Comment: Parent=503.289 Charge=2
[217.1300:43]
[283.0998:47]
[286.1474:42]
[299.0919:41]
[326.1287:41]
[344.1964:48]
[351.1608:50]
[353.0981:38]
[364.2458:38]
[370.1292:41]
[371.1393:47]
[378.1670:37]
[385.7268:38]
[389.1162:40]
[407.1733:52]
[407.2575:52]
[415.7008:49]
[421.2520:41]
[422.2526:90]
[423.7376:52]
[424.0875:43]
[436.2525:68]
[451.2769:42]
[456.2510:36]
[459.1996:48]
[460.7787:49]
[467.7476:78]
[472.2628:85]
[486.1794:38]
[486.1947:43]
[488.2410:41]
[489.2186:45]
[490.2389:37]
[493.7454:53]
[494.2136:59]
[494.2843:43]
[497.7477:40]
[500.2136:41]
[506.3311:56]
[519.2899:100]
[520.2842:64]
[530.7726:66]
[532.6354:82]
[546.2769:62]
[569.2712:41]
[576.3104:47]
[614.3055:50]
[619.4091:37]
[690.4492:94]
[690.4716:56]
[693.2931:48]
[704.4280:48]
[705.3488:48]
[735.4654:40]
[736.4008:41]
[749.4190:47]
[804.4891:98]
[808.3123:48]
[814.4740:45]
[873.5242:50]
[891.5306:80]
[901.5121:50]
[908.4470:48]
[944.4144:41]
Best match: NSNAIVFIK, probability 99%
Mods: none | Formula: C46H76N12O13 | Matched intensity: 18% | Bonds covered: 6 of 8 | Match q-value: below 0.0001 | Measured neutral mass: 1004.563 Da
Fragment matches: 407.2575 y3 | 506.3311 y4 | 619.4091 y5 | 690.4492 y6 | 804.4891 y7 | 891.5306 y8 | 873.5242 y8-H2O | 299.0919 b3-NH3 | 370.1292 b4-NH3 | 494.2843 prec-H2O++

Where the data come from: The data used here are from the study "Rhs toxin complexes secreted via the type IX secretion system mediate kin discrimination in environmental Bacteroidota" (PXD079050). Taxonomy: Chryseobacterium nematophagum. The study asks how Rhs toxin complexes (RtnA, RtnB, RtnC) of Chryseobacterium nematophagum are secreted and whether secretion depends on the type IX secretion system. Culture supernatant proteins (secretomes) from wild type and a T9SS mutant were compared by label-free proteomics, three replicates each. Recorded for this sample: material: culture supernatant (secreted proteins); time: overnight culture; extract: TCA precipitation. Protease for the digest: trypsin. Acquisition was done on timsTOF HT.